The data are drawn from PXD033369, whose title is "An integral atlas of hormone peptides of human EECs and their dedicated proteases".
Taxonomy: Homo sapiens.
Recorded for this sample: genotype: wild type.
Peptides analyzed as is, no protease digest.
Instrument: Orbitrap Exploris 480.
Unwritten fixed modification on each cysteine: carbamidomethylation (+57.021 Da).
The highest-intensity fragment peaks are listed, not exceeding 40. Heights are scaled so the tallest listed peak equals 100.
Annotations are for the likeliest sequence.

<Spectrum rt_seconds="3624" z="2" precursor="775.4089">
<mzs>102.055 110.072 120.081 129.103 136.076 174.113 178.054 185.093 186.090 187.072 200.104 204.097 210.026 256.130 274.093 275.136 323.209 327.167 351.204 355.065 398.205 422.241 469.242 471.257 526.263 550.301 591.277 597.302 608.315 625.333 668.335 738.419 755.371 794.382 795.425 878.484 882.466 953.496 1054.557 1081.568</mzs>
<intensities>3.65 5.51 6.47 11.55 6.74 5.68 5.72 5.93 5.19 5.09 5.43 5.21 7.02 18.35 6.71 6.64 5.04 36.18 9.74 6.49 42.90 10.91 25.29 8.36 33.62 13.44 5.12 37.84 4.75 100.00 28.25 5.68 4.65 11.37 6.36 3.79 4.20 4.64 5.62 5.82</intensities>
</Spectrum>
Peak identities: y2 (204.10); y3 (275.14); y5 (471.26); y7 (625.33); y8 (738.42); y10 (882.47); y13 (1081.57); b2 (185.09); b3 (256.13); b4 (327.17); b5 (398.21); b6 (469.24); b7 (526.26); b8 (597.30); b9 (668.34); b10 (755.37); y2-NH3 (187.07); b11-H2O (794.38); AQ internal (200.10); PGPV internal (351.20); PGPVA internal (422.24); PGPVAQ internal (550.30)
Peptide call: [Acetyl]-AAAAAAGAASGLPGPVAQG
Confidence: very high
Modifications: acetylation on the N-terminus; Precursor error: +8.8 ppm; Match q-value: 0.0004; From protein: Importin-9 (IPO9, Q96P70); Residues: 2-20; Measured neutral mass: 1548.803 Da